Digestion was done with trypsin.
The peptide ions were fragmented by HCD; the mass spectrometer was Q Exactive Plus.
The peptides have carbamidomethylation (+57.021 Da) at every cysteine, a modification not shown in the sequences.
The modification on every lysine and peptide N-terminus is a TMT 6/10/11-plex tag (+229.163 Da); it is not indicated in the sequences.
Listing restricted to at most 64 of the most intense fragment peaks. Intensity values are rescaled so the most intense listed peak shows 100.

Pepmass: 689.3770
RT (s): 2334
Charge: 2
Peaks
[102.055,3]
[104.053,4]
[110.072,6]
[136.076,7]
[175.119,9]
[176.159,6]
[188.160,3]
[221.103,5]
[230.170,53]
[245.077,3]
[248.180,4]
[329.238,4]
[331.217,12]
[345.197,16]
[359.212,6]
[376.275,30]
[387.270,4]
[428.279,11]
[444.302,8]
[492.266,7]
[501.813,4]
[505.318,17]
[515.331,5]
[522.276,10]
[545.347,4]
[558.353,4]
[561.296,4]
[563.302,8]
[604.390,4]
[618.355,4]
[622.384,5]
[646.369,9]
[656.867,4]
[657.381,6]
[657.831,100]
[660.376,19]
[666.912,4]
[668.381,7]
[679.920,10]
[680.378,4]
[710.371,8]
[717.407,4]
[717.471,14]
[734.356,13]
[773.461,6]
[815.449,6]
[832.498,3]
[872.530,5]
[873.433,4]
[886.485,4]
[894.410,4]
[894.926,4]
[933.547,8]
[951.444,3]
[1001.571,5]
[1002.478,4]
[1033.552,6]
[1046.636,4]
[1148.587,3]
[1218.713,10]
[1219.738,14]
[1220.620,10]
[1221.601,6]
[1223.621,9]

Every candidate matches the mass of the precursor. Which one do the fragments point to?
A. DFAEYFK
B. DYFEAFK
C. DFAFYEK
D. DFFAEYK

C (DFAFYEK). Matches (b and y ions) = 8 for A, 4 for B, 12 for C and 8 for D.

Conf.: 0.99
Ion assignments:
| m/z | ion |
|---|---|
| 102.055 | E immonium |
| 136.076 | Y immonium |
| 230.170 | whole tag |
| 345.197 | b1 |
| 376.275 | y1 |
| 492.266 | b2 |
| 505.318 | y2 |
| 563.302 | b3 |
| 668.381 | y3 |
| 710.371 | b4 |
| 815.449 | y4 |
| 873.433 | b5 |
| 886.485 | y5 |
| 1002.478 | b6 |
| 1033.552 | y6 |
Further peaks fit a co-eluting peptide: TITDLVEK, charge 2, m/z 688.93; its peaks: b2 444.302, b3 545.347, y3 604.390, b4 660.376, y4 717.471, b5 773.461, y5 832.498, b6 872.530, y6 933.547, b7 1001.571